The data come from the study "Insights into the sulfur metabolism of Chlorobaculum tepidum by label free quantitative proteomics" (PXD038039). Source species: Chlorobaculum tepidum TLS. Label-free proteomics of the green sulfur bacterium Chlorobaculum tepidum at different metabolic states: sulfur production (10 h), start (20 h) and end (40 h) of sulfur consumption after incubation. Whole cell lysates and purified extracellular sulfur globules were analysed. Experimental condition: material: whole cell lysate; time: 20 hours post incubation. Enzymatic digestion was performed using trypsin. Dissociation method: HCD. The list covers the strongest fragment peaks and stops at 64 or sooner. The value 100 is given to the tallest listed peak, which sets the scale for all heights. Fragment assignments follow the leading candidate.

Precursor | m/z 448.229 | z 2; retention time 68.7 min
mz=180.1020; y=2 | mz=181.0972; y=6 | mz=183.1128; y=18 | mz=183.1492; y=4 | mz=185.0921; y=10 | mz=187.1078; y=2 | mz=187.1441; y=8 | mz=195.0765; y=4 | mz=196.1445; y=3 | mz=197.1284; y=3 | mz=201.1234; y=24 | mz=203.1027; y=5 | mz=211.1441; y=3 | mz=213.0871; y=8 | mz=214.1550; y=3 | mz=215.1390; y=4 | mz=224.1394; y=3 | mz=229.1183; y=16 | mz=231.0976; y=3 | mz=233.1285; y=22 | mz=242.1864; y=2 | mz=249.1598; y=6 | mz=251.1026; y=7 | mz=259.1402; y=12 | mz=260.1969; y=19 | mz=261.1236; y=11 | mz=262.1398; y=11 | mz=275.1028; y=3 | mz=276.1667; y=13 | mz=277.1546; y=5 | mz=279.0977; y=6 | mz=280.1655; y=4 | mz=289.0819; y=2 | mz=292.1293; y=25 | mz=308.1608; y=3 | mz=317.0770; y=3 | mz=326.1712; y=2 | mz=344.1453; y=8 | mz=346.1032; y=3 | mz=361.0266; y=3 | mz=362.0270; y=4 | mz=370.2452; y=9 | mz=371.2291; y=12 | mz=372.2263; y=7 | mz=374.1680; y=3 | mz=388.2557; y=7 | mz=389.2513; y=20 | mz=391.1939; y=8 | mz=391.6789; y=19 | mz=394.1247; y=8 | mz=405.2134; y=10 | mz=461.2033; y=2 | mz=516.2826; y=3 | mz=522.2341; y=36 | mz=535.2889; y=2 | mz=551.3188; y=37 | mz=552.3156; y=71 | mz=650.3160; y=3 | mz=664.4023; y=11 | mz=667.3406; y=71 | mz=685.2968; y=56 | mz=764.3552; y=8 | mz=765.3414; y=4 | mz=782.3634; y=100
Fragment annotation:
m/z 276.17: y2
m/z 389.25: y3
m/z 552.32: y4
m/z 667.34: y5
m/z 782.36: y6
m/z 229.12: b2
m/z 344.15: b3
m/z 259.14: y2-NH3
m/z 372.23: y3-NH3
m/z 535.29: y4-NH3
m/z 650.32: y5-NH3
m/z 764.36: y6-H2O
m/z 765.34: y6-NH3
m/z 201.12: a2
m/z 187.14: LT-CO internal
m/z 197.13: LT-H2O internal
m/z 215.14: LT internal
m/z 249.16: YL-CO internal
m/z 251.10: DY-CO internal
m/z 277.15: YL internal
m/z 279.10: DY internal
m/z 394.12: DDY internal
Proposed peptide: LDDYLTR (99%)
Modified residues: none
Chemical formula: C39H62N10O14
Calculated mass: 894.4447 Da
Intensity explained: 50%
Cleavages seen: 5 of 6
Protein's organism: Chlorobaculum tepidum
Precursor neutral mass: 894.443 Da
Stretches of unproven order: T6-R7